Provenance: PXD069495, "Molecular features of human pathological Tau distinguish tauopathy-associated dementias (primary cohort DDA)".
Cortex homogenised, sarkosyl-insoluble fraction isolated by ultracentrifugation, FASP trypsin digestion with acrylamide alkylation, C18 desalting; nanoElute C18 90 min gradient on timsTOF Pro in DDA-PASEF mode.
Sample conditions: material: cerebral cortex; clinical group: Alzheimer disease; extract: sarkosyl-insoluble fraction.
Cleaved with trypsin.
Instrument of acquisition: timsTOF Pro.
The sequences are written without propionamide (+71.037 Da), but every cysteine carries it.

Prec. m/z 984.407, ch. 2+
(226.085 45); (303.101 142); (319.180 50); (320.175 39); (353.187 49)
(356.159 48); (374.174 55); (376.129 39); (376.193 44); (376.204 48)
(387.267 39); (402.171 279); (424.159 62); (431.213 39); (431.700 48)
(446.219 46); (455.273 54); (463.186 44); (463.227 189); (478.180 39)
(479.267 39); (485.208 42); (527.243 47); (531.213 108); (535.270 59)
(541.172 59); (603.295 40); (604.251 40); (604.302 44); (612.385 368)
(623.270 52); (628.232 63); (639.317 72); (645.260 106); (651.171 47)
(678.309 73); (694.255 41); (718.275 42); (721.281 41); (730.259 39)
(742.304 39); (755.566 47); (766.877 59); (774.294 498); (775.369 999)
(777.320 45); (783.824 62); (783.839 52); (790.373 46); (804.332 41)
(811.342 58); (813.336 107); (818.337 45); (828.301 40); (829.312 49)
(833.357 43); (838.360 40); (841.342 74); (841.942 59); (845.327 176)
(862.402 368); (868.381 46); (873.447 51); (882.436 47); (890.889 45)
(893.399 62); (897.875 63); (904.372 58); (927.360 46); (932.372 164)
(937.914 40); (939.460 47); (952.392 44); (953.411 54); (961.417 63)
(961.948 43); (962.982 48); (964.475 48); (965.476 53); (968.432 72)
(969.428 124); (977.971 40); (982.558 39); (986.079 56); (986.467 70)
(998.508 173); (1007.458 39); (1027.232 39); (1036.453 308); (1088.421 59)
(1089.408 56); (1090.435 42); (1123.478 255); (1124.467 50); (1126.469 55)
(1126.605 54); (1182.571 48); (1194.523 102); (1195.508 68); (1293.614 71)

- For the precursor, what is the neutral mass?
  Taking the proton mass 1.00728 off the m/z and then multiplying by 2 gives 1966.799 Da.

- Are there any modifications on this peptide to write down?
  Yes. Modification entry: acetylation on the N-terminus.

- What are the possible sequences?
  1. [Acetyl]-MEVENEASCSPGSASGGSR (near certain, 99%)

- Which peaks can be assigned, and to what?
  303.101 = b2; 374.174 = a3; 376.193 = y4; 402.171 = b3; 431.700 = y10 2+; 463.227 = y5; 531.213 = b4; 603.295 = y7-H2O; 628.232 = b5-NH3; 645.260 = b5; 678.309 = y8; 774.294 = b6; 775.369 = y9; 783.824 = y16 2+; 828.301 = b7-NH3; 833.357 = y17 2+; 845.327 = b7; 862.402 = y10; 897.875 = y18 2+; 904.372 = a8; 932.372 = b8; 1036.453 = y11; 1088.421 = b9-H2O; 1089.408 = b9-NH3; 1123.478 = y12; 1194.523 = y13
Apparently also in the isolation window: FATDGEGYKPCDPQVIR/2 at m/z 983.97, with 612.385 = y5; 969.428 = b9; 998.508 = y8; 1126.605 = y9